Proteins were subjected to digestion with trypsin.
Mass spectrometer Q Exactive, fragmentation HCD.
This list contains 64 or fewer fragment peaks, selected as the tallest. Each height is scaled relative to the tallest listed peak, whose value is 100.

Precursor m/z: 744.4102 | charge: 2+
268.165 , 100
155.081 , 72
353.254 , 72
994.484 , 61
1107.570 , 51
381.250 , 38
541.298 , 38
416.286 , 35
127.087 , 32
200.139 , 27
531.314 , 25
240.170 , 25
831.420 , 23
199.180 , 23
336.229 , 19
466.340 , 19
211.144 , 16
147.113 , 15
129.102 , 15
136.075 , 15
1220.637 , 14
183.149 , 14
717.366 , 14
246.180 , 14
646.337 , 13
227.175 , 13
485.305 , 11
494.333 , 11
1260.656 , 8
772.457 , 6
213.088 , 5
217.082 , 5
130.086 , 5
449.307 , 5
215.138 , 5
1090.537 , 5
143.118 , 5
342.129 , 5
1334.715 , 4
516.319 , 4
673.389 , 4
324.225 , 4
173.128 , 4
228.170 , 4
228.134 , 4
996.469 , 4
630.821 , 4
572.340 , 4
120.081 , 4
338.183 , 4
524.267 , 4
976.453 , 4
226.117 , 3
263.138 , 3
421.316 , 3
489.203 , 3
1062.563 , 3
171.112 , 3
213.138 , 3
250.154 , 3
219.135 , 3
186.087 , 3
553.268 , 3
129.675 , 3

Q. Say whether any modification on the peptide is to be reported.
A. Affirmative: deamidation on N10.

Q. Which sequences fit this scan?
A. GPLIIYNADN[+0.9840]GIVK
Confidence: confident, 99%

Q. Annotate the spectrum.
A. {"y1": 147.11, "y2": 246.18, "y4": 416.29, "y5": 531.31, "y6": 646.34, "y8": 831.42, "y9": 994.48, "y10": 1107.57, "b2": 155.08, "b3": 268.17, "b4": 381.25, "b5": 494.33, "y1-H2O": 129.10, "y1-NH3": 130.09, "y2-H2O": 228.17, "y10-NH3": 1090.54, "b3-H2O": 250.15, "a2": 127.09, "a3": 240.17, "a4": 353.25, "a5": 466.34, "int GI-CO": 143.12, "int GI": 171.11, "int PL-CO": 183.15, "int NA": 186.09, "int LI-CO": 199.18, "int PL": 211.14, "int LI": 227.18, "int PLI": 324.23, "Imm-Y": 136.08}

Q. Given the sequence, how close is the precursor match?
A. Theoretical m/z 744.4088; mass error +1.8 ppm.